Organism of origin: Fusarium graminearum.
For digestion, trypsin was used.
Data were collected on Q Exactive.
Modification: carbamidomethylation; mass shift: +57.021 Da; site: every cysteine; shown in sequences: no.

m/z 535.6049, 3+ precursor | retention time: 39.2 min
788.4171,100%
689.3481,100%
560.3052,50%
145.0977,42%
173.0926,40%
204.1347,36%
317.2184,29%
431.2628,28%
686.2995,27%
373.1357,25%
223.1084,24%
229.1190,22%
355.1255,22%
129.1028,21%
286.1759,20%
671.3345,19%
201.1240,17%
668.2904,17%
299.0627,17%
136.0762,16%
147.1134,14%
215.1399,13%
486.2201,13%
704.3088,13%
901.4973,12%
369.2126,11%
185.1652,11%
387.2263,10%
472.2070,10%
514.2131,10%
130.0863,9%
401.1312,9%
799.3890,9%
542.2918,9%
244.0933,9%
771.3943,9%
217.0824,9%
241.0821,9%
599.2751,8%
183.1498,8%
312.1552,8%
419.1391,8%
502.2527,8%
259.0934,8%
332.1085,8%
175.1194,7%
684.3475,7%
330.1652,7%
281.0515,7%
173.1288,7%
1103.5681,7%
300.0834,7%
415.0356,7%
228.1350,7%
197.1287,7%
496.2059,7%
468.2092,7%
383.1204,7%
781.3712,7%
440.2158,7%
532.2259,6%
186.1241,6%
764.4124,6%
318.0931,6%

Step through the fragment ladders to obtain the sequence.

The 3+ precursor at m/z 535.6049 corresponds to a neutral mass of 1603.793 Da.

With water plus a proton (19.018) as the starting point, the y ladder from the C-terminus reads:
y1 147.1134: +128.0956 = K
y2 204.1347: +57.0213 = G
y3 317.2184: +113.0837 = L/I
y4 431.2628: +114.0444 = N
y5 560.3052: +129.0424 = E
y6 689.3481: +129.0429 = E
y7 788.4171: +99.0690 = V
y8 901.4973: +113.0802 = L/I
y10 1103.5681: +202.0708 = a mass that would fit A + M, or D + S
Taking the last y ion from MH+ leaves 501.23 = residues not identified by this step

Reading the b ions from the N-terminus, with a proton (1.007) as the start:
b2 173.0926: +172.0853 = a mass that would fit A + T
b3 286.1759: +113.0833 = L/I
b4 387.2263: +101.0504 = T
b5 502.2527: +115.0264 = D
b7 704.3088: +202.0561 = a mass that would fit D + S

Putting the steps together: <gap 172.0853>LTD<gap 202.0561>LVEENLGK. This is not a full sequence. Each L may be isoleucine.

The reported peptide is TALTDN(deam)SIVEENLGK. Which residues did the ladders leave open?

TA weighs 172.085, for the gap of 172.0853.
N(deam)S weighs 202.059, for the gap of 202.0561.
Total: 1603.794 Da calculated, 1603.793 Da from the precursor.

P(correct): 0.95
Fragment ions: {"129.10": "y1-H2O", "130.09": "y1-NH3", "145.10": "a2", "147.11": "y1", "173.09": "b2", "173.13": "int. SI-CO", "186.12": "y2-H2O", "197.13": "int. LT-H2O", "201.12": "int. SI", "204.13": "y2", "215.14": "int. LT", "217.08": "int. TD", "228.14": "int. NL", "229.12": "int. VE", "241.08": "int. EE-H2O", "244.09": "int. EN", "259.09": "int. EE", "286.18": "b3", "300.08": "int. DN(deam)S-H2O", "312.16": "int. LTD-H2O", "317.22": "y3", "318.09": "int. DN(deam)S", "330.17": "int. LTD", "332.11": "int. TDN(deam)", "355.13": "int. EEN-H2O", "369.21": "b4-H2O", "373.14": "int. EEN", "387.23": "b4", "419.14": "int. TDN(deam)S", "431.26": "y4", "472.21": "int. VEEN", "486.22": "int. EENL", "502.25": "b5", "542.29": "y5-H2O", "560.31": "y5", "599.28": "b6-H2O", "671.33": "y6-H2O", "686.30": "b7-H2O", "689.35": "y6", "704.31": "b7", "771.39": "y7-NH3", "788.42": "y7", "799.39": "b8-H2O", "901.50": "y8", "1103.57": "y10"}